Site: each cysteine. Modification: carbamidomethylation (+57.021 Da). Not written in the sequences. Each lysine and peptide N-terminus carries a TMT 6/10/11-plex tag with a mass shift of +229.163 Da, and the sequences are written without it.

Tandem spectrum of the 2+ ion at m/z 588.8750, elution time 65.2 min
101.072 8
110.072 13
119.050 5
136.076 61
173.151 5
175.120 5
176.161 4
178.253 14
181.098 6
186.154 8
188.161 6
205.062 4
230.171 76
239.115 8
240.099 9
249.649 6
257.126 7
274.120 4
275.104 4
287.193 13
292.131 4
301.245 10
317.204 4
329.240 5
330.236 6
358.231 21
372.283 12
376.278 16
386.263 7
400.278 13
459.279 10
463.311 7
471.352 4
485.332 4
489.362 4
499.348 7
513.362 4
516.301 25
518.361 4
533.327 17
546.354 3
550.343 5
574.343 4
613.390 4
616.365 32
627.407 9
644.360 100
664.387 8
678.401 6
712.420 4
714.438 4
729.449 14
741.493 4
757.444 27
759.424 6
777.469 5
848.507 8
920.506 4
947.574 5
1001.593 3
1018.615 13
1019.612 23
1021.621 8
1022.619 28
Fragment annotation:
376.278 → y1
463.311 → y2
550.343 → y3
664.387 → y4
777.469 → y5
287.193 → b1
400.278 → b2
513.362 → b3
627.407 → b4
714.438 → b5
372.283 → a2
230.171 → whole tag
Sequence: GIINSSK [good, 90%]
Elemental formula: C46[13C]8H95N11[15N]2O15; Monoisotopic mass: 1175.7280 Da; From protein: Adenine DNA glycosylase (Dhaf_4428, B8FVN1); Taxon: Desulfitobacterium hafniense; Neutral mass: 1175.735 Da; Order taken from the database: none

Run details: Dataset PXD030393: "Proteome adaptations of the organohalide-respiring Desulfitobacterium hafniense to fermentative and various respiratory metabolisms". The sample was taken from Desulfitobacterium hafniense DCB-2. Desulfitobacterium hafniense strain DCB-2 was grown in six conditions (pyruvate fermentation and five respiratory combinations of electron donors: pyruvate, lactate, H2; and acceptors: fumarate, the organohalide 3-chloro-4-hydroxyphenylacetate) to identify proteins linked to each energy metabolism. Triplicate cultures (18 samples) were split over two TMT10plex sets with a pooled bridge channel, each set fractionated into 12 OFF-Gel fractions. Sample conditions: strain: DCB-2; material: cells; extract: OFF-Gel peptide fraction; fraction: 12. Digestion was done with trypsin. Acquired on Orbitrap Fusion Lumos with HCD.